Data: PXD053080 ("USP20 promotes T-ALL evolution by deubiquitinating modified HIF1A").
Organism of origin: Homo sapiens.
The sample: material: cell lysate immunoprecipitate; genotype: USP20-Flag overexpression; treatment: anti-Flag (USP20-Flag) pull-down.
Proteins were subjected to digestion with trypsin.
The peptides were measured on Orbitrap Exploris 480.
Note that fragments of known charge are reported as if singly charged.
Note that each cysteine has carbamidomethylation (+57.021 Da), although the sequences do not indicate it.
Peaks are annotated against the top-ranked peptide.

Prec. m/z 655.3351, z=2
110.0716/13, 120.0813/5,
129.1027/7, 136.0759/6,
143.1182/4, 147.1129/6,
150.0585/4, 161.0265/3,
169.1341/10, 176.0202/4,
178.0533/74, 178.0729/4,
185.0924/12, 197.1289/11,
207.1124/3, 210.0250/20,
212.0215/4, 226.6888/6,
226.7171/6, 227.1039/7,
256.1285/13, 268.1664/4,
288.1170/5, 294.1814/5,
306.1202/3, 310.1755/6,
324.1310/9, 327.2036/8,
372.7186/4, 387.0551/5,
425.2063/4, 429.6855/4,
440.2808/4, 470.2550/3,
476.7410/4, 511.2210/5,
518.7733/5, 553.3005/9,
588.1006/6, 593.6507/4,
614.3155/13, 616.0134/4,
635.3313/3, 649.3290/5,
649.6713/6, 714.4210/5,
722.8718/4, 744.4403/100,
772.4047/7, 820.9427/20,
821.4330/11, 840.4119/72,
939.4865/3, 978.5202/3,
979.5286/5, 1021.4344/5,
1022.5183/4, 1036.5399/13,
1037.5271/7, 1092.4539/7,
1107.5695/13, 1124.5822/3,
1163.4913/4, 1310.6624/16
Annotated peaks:
mz,ion
288.1170,y3 +PGD
614.3155,y6 +PTK
840.4119,y8 +PE
939.4865,y9 +V
1036.5399,y10 +P
518.7733,y10++
1107.5695,y11 +A
470.2550,b5
185.0924,b2-H2O
256.1285,b3-H2O
268.1664,internal APV
294.1814,internal PVP
327.2036,internal PTK
425.2063,internal PEPT
553.3005,internal PEPTK
Shortlist:
1. TTAPVPEPTKPGD [firm]
Modified residues: none
Formula: C57H92N14O21
Theoretical neutral mass: 1308.6561 Da
Share of listed intensity explained: 28%
Backbone bonds with an ion: 6 of 12
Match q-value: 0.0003
Protein match: Zinc finger CCCH domain-containing protein 18 (ZC3H18, Q86VM9)
Position in protein: 652-664
Organism: Homo sapiens
Measured neutral mass: 1308.656 Da
Cleavage: one end was not made by the enzyme
Order not shown by the fragments: P6-E7, P8-K10, P11-D13